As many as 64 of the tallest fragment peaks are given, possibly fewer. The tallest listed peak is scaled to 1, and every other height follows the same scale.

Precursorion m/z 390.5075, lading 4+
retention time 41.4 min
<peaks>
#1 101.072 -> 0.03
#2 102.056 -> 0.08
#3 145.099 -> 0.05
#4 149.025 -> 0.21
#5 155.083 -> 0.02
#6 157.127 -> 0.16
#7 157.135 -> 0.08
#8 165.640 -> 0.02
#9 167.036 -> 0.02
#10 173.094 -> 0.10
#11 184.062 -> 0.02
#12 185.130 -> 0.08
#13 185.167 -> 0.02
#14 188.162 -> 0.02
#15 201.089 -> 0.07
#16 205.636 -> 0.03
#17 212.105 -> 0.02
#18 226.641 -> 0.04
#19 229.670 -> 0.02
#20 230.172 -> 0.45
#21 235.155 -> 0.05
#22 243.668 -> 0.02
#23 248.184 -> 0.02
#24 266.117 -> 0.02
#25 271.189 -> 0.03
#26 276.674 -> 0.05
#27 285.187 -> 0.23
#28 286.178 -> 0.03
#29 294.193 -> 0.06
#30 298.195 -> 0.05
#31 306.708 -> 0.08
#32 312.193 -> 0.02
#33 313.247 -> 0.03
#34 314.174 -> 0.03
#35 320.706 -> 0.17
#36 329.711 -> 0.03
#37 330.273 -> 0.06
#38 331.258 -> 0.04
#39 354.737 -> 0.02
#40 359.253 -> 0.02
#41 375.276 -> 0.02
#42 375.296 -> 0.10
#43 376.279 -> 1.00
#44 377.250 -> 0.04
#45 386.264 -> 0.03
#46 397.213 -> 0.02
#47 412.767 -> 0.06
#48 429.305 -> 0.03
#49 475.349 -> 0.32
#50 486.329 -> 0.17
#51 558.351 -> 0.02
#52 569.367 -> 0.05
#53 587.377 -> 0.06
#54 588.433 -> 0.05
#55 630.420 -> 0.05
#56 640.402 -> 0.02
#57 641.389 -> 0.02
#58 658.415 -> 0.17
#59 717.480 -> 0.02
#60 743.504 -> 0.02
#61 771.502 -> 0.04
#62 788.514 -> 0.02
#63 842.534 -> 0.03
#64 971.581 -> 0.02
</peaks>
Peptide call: K[TMT6plex]QTALAELVK[TMT6plex] (high, 85%); alternatively [TMT6plex]-KQTALAELVK[TMT6plex] (very low, 15%)
Modifications: a TMT 6/10/11-plex tag on K1 and a TMT 6/10/11-plex tag on K10
Formula: C65[13C]8H129N15[15N]2O19
Error: +9.6 ppm
Explained intensity: 76%
Bond coverage: 8 of 9
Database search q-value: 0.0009
Protein match: Albumin (Alb, P07724)
Residues the ladder does not order: K1-Q2
Annotated peaks, assuming the first: 376.279 y1, 230.172 tag ion, 475.349 y2, 285.187 b3-H2O(2+), 320.706 b4-H2O(2+), 658.415 b4, 486.329 b2, 173.094 internal TA, 157.135 internal AL-CO, 185.130 internal AL, 102.056 immonium E, 201.089 internal AE, 330.273 a1, 294.193 b3(2+), 412.767 b6-H2O(2+), 587.377 b3, 569.367 b3-H2O, 588.433 y3, 235.155 b2-NH3(2+), 630.420 a4, 145.099 internal TA-CO, 771.502 b5, 377.250 b5-H2O(2+), 329.711 b4(2+), 286.178 internal TAL, 314.174 internal LAE, 842.534 b6, 101.072 immonium Q, 243.668 b2(2+), 971.581 b7, 641.389 b4-NH3, 359.253 y1-NH3, 640.402 b4-H2O, 743.504 a5, 155.083 internal TA-H2O, 717.480 y4, 788.514 y5

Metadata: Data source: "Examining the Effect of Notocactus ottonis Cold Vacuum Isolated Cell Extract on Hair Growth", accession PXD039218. Skin proteins extracted, FASP trypsin digestion, TMT 10-plex labelling, basic pH reversed-phase stage-tip fractionation into 12 fractions, LC-MS/MS on Q Exactive. Recorded for this sample: organism: Mus musculus; material: skin; treatment: vehicle (propylene glycol, ethanol, water); time: 1 week; fraction: 4. Enzyme used for proteolysis: trypsin. Peptides were fragmented with HCD and the spectra were recorded on Q Exactive.